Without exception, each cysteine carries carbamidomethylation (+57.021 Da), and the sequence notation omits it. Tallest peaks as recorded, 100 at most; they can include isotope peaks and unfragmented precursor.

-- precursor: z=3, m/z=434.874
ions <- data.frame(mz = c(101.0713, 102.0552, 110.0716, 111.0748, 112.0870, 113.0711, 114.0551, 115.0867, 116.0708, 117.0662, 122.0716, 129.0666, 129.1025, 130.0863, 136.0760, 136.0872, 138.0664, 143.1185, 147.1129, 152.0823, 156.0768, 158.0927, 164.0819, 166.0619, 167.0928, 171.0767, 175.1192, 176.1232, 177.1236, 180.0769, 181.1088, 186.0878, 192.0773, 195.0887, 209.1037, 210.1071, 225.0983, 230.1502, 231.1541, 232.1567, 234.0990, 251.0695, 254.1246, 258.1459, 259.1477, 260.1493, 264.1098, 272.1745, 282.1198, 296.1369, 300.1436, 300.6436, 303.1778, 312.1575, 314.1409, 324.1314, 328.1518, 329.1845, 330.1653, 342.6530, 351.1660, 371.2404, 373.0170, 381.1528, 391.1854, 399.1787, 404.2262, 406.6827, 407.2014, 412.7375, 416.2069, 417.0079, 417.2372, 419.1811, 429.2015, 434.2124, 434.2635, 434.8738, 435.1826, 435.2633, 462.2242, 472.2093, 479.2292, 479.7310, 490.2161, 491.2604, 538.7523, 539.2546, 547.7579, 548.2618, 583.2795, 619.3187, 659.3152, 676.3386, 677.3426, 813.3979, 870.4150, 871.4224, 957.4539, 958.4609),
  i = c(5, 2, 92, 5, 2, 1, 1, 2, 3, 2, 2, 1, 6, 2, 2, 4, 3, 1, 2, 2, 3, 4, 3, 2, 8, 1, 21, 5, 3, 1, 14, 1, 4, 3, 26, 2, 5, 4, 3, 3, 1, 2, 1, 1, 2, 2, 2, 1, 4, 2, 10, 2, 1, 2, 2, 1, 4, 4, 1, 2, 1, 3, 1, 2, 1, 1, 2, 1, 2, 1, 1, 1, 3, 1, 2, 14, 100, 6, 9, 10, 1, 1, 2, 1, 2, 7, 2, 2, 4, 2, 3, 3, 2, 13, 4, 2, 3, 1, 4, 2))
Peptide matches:
- HAHSGHGQSTQR (prob. 99%)
PTMs: none | Chemical formula: C51H79N23O18 | Calculated monoisotopic mass: 1301.5973 Da | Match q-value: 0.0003 | Organism: Homo sapiens
Explained peaks: 101.0713: Imm-Q, 110.0716: Imm-H, 111.0748: Imm-H iso1, 112.0870: Imm-R-NH3, 158.0927: y1-NH3, 167.0928: GH-CO internal, 175.1192: y1, 176.1232: y1 iso1, 181.1088: a2, 186.0878: GQ internal, 195.0887: GH internal, 209.1037: b2, 210.1071: b2 iso1, 225.0983: HS internal, 264.1098: HSG-H2O internal, 282.1198: HSG internal, 296.1369: AHS internal, 303.1778: y2, 314.1409: b6²⁺, 328.1518: b3-H2O, 342.6530: b7²⁺, 404.2262: y3, 406.6827: b8²⁺, 407.2014: y7²⁺, 419.1811: HSGH internal, 429.2015: parent-NH3³⁺, 434.8738: parent³⁺, 462.2242: a5, 472.2093: b5-H2O, 479.2292: y9²⁺, 479.7310: y9²⁺ iso1, 490.2161: b5, 491.2604: y4, 538.7523: y10-H2O²⁺, 539.2546: y10-H2O²⁺ iso1, 547.7579: y10²⁺, 548.2618: y10²⁺ iso1, 583.2795: y11²⁺, 619.3187: y5, 659.3152: y6-NH3, 676.3386: y6, 677.3426: y6 iso1, 813.3979: y7, 870.4150: y8, 871.4224: y8 iso1, 957.4539: y9, 958.4609: y9 iso1

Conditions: Organism(s): Homo sapiens. Experimental condition: material: skin stratum corneum (tape strip); clinical group: actinic keratosis lesion. Digestion was done with trypsin. Instrument = Q Exactive; fragmentation = HCD.